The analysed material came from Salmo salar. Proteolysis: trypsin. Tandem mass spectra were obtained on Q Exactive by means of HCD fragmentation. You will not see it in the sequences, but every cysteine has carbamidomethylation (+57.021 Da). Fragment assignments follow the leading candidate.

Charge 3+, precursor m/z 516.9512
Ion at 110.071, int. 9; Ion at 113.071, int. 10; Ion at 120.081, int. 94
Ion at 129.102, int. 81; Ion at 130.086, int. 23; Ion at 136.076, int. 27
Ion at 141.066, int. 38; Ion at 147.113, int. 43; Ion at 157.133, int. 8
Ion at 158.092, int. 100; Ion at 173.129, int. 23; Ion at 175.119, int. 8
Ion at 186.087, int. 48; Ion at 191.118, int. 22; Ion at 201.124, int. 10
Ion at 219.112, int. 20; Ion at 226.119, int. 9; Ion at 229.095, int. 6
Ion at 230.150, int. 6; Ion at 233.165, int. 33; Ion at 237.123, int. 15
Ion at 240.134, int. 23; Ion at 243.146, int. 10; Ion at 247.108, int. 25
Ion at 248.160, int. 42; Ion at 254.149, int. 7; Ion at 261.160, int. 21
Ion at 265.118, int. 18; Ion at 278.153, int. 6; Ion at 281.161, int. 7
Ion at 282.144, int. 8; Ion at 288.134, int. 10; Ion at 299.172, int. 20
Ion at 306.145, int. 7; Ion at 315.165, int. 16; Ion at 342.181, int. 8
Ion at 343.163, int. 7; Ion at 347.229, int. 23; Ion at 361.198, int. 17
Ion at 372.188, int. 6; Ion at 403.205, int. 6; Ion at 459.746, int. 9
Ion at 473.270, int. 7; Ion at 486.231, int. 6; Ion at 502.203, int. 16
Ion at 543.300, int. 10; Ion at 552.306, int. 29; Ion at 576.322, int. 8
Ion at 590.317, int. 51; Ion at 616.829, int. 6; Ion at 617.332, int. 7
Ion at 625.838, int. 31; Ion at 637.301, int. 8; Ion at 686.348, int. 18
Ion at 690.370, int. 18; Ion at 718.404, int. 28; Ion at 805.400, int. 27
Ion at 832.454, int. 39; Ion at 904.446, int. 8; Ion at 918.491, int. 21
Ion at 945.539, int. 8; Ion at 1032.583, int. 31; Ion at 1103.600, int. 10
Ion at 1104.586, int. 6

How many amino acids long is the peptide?
It has 15 residues.

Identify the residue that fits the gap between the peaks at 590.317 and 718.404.
Difference 128.087, in line with lysine (K) (residue mass 128.095).

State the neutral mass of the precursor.
1547.832 Da, which is the difference m/z − 1.00728 multiplied by 3.

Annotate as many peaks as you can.
147.113 (y(1) +K) | 248.160 (y(2) +T) | 347.229 (y(3) +V) | 590.317 (y(6) +GAD) | 718.404 (y(7) +K) | 832.454 (y(8) +N) | 945.539 (y(9) +L) | 473.270 (y(9)++) | 1032.583 (y(10) +S) | 1103.600 (y(11) +A) | 552.306 (y(11)++) | 625.838 (y(12)++ +F) | 186.087 (b(2) +NA) | 299.172 (b(3) +L) | 129.102 (y(1)-H2O) | 130.086 (y(1)-NH3) | 230.150 (y(2)-H2O) | 543.300 (y(11)-H2O++) | 616.829 (y(12)-H2O++) | 617.332 (y(12)-NH3++) | 281.161 (b(3)-H2O) | 282.144 (b(3)-NH3) | 158.092 (a(2)) | 173.129 (int SL-CO) | 191.118 (int FA-CO) | 201.124 (int SL) | 219.112 (int FA) | 233.165 (int LF-CO) | 243.146 (int NK) | 261.160 (int LF) | 288.134 (int FAS-H2O) | 306.145 (int FAS) | 315.165 (int SLN) | 343.163 (int GADV) | 372.188 (int KGAD) | 120.081 (imm. F)

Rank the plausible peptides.
NALFASLNKGADVTK
Confidence: 99%

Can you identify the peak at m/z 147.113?
mz=147.113; ion=y(1); description=the last residue (K), charge 1+

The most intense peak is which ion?
m/z 158.092 is due to a(2), that is, the first 2 residues (NA), charge 1+, minus CO.